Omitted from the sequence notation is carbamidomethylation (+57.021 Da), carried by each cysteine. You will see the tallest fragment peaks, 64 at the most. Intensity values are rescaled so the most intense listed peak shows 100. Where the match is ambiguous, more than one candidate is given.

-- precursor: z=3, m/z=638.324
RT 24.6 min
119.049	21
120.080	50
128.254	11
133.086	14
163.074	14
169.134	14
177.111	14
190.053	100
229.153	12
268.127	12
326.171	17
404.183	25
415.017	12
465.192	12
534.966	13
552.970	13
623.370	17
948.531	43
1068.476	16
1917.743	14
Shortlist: {"(+42.01)-M(+15.99)ITPTSFEPVELLYSK": "highly likely, 90%"}
From protein: Ras guanine nucleotide exchange factor A (gefA, Q54PQ4)
Location: 1-16
Organism: Dictyostelium discoideum
Assigned peaks: {"190.053": "b1", "120.080": "imm. F", "948.531": "y8", "404.183": "b3", "623.370": "y5", "326.171": "int(EPV)"}

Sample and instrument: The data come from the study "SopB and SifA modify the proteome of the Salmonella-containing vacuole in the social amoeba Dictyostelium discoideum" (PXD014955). Species in the dataset: Dictyostelium discoideum and Salmonella enterica subsp. enterica serovar Typhimurium str. 14028S. The sample: fraction: gel slice 4. The peptides come from proteins digested with trypsin. Fragmentation was carried out by HCD, with Q Exactive as the instrument.